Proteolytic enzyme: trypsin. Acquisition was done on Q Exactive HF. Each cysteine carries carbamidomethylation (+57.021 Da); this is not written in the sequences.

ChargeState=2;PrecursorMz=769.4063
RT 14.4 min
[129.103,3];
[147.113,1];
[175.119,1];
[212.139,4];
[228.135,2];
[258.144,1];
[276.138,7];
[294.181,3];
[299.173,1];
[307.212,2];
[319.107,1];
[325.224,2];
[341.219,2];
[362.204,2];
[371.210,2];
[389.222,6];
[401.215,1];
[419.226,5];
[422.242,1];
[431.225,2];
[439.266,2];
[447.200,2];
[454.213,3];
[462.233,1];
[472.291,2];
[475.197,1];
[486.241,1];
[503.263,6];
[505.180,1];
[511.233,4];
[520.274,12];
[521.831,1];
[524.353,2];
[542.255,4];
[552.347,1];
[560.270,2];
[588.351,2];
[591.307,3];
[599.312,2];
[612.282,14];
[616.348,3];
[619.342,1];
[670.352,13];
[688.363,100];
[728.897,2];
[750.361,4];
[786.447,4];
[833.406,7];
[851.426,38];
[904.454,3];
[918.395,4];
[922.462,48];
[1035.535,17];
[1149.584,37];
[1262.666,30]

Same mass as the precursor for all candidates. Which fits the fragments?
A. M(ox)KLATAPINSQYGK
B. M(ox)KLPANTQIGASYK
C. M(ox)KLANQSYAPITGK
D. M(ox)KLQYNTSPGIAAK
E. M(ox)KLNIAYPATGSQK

M(ox)KLNIAYPATGSQK, labeled E. b and y ions with a match: 5 for A, 5 for B, 5 for C, 5 for D and 14 for E.

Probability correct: 99%
Explained peaks: y7 688.363, y9 922.462, y8 851.426, y11 1149.584, y12 1262.666, b6-NH3 670.352, y5 520.274, b2 276.138, b4 503.263, b3 389.222, y4 419.226, b7-CH4SO 786.447, internal PATGSQ 542.255, b2-CH4SO 212.139, y1-H2O 129.103, y9-H2O 904.454, b5 616.348, y6 591.307, b3-CH4SO 325.224, y3 362.204, b3-H2O 371.210, a5 588.351, internal LN 228.135, b4-CH4SO 439.266, internal LNI 341.219, y2-NH3 258.144, b5-CH4SO 552.347, internal NIAY 462.233, internal NIA 299.173, b4-NH3 486.241, y4-H2O 401.215, y1 147.113